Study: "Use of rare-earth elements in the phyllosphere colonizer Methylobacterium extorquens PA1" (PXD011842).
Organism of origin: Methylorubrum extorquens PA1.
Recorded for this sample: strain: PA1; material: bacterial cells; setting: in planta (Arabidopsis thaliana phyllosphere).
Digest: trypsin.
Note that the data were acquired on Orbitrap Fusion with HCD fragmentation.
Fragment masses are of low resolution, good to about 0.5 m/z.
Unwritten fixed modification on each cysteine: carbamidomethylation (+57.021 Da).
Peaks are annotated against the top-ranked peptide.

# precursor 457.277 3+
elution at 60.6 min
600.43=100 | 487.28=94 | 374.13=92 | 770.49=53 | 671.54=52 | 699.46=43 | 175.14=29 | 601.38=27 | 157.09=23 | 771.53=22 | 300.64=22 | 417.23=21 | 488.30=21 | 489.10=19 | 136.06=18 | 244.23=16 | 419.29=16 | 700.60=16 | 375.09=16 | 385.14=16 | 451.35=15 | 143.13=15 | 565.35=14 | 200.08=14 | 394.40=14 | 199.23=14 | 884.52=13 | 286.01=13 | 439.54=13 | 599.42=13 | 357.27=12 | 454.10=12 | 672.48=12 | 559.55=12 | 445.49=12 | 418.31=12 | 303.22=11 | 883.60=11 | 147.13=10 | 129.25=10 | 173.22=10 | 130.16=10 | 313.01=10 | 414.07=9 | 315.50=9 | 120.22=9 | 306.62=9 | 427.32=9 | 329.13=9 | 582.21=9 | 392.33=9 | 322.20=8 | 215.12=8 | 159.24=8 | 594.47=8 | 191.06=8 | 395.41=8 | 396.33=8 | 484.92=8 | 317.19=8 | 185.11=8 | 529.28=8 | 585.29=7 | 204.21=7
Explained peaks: y1 at 175.14, y2 at 303.22, y3 at 374.13, y4 at 487.28, y4²⁺ at 244.23, y5 at 600.43, y6 at 671.54, b5 at 529.28, b7 at 699.46, b9 at 883.60, y3-NH3 at 357.27, b6²⁺ or y5²⁺ at 300.64, y7 or b8 at 770.49, parent-H2O³⁺ at 451.35, y3 isotope at 375.09, y4 isotope at 488.30, y5 isotope at 601.38, y6 isotope at 672.48, b7 isotope at 700.60
Leading candidate: KSLAEAVALIAQR
Certainty: very strong
Modified residues: none; Chemical formula: C60H108N18O18; Calculated monoisotopic mass: 1368.8089 Da; Share of listed intensity explained: 55%; Bonds covered: 7 of 12